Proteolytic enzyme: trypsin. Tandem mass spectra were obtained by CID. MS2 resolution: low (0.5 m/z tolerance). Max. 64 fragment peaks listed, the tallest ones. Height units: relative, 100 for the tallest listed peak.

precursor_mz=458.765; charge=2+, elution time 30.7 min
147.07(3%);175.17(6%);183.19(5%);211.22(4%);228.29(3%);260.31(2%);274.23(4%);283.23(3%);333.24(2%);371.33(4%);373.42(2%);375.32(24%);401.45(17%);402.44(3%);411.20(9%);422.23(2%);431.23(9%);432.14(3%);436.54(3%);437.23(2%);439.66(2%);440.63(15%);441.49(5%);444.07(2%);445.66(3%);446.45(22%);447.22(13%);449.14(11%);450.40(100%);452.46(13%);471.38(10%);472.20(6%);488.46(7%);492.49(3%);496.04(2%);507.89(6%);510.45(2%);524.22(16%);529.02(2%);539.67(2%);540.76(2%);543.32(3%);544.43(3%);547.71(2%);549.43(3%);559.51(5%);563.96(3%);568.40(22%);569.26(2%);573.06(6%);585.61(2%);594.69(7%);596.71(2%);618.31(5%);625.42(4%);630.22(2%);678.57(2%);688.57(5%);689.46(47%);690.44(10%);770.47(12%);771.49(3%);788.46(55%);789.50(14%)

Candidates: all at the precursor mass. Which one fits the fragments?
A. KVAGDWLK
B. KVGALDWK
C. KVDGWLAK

A, which is KVAGDWLK.

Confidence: 0.98
Explained peaks: 147.07 = y_1 | 260.31 = y_2 | 446.45 = y_3 | 618.31 = y_5 | 689.46 = y_6 | 788.46 = y_7 | 228.29 = b_2 | 471.38 = b_5 | 770.47 = b_7 | 543.32 = y_4-H2O | 211.22 = b_2-NH3 | 690.44 = y_6 isotope | 789.50 = y_7 isotope